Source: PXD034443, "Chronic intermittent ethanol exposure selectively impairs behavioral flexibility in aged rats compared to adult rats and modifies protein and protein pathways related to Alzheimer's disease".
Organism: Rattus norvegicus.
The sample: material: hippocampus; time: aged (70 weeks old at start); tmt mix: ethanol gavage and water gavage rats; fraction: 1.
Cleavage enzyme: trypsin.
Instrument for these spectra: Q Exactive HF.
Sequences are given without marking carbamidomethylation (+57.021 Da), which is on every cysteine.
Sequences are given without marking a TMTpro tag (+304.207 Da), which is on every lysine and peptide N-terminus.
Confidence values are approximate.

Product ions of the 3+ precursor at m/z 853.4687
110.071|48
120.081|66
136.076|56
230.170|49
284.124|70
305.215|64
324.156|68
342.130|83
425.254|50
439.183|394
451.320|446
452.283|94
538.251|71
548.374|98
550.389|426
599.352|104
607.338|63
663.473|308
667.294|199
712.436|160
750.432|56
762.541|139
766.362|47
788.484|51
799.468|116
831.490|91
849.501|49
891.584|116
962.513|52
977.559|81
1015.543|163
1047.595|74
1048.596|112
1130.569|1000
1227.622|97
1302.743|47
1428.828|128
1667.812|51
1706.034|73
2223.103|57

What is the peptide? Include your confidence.
FFLSSEDPPEDVEVIVK
ID confidence: very high
Competing matches: none in contention

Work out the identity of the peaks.
  120.081 immonium F
  305.215 tag ion
  324.156 internal PPE
  342.130 internal EDP
  439.183 internal EDPP
  451.320 y1
  452.283 b1
  538.251 internal PPEDV
  550.389 y2
  599.352 b2
  663.473 y3
  667.294 internal PPEDVE
  712.436 b3
  762.541 y4
  799.468 b4
  891.584 y5
  1015.543 b6
  1130.569 b7
  1227.622 b8
  1428.828 y10
  1667.812 b12